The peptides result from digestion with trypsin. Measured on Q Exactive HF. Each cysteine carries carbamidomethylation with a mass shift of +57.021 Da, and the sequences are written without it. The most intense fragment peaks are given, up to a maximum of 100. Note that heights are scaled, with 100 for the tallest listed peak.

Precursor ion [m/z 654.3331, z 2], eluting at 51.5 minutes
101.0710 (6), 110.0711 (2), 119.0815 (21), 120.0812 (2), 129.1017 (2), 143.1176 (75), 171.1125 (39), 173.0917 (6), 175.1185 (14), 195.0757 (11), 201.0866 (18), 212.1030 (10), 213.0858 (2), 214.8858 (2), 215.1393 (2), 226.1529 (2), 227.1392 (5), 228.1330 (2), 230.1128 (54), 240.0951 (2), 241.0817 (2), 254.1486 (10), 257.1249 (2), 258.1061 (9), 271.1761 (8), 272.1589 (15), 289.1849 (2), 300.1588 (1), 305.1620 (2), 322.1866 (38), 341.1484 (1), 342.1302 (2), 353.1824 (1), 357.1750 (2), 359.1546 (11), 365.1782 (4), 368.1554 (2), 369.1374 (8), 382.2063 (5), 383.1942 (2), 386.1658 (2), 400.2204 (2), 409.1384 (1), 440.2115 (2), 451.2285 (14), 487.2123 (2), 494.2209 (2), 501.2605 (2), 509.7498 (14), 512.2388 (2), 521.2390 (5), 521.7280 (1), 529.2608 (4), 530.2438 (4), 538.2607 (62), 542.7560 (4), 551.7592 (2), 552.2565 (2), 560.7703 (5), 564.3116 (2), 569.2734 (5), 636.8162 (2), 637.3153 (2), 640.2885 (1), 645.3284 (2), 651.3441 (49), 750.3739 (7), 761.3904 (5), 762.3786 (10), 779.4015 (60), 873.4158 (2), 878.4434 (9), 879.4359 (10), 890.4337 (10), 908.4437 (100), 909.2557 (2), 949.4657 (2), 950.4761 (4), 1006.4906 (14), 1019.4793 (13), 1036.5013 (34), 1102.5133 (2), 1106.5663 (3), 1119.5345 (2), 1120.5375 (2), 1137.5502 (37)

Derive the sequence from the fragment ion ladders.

Precursor at m/z 654.3331 and 2+, hence neutral mass 1306.652 Da.

y ladder as read from the C-terminus, with water plus a proton (19.018) as the base:
y1 175.1185: +156.1007 = R
y2 322.1866: +147.0681 = F
y3 451.2285: +129.0419 = E
y4 538.2607: +87.0322 = S
y5 651.3441: +113.0834 = L/I
y6 779.4015: +128.0574 = Q
y7 908.4437: +129.0422 = E
y8 1036.5013: +128.0576 = Q
y9 1137.5502: +101.0489 = T
Remaining mass between the last y ion and MH+: 170.11 = a gap that may be A + V, or G + L/I (this step gives no order)

b series | from N-terminus | start H+ (1.007):
b2 171.1125: +170.1052 = a gap that may be A + V, or G + L/I (this step gives no order)
b3 272.1589: +101.0464 = T
b4 400.2204: +128.0615 = Q
b5 529.2608: +129.0404 = E

The steps fix [170.1052 Da]TQEQLSEFR, where a mass stands for residues that they leave open. Each L may be isoleucine.

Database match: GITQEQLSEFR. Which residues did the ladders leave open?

GI accounts for the 170.1052 gap (calc. 170.106).
Calculated mass 1306.652 Da; observed 1306.652 Da.

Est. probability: 99%
Fragment annotation:
101.0710  immonium Q
120.0812  immonium F
143.1176  a2
171.1125  b2
175.1185  y1
212.1030  int. TQ-H2O
215.1393  int. IT
230.1128  int. TQ
240.0951  int. QE-H2O
254.1486  b3-H2O
258.1061  int. QE
272.1589  b3
305.1620  y2-NH3
322.1866  y2
359.1546  int. TQE
368.1554  int. QEQ-H2O
382.2063  b4-H2O
383.1942  b4-NH3
386.1658  int. QEQ
400.2204  b4
451.2285  y3
487.2123  int. TQEQ
509.7498  y8-H2O++
512.2388  b5-NH3
521.2390  y4-NH3
529.2608  b5
538.2607  y4
560.7703  y9-NH3++
569.2734  y9++
640.2885  b6-NH3
645.3284  precursor-H2O++
651.3441  y5
761.3904  y6-H2O
762.3786  y6-NH3
779.4015  y6
890.4337  y7-H2O
908.4437  y7
1019.4793  y8-NH3
1036.5013  y8
1119.5345  y9-H2O
1120.5375  y9-H2O M+1
1137.5502  y9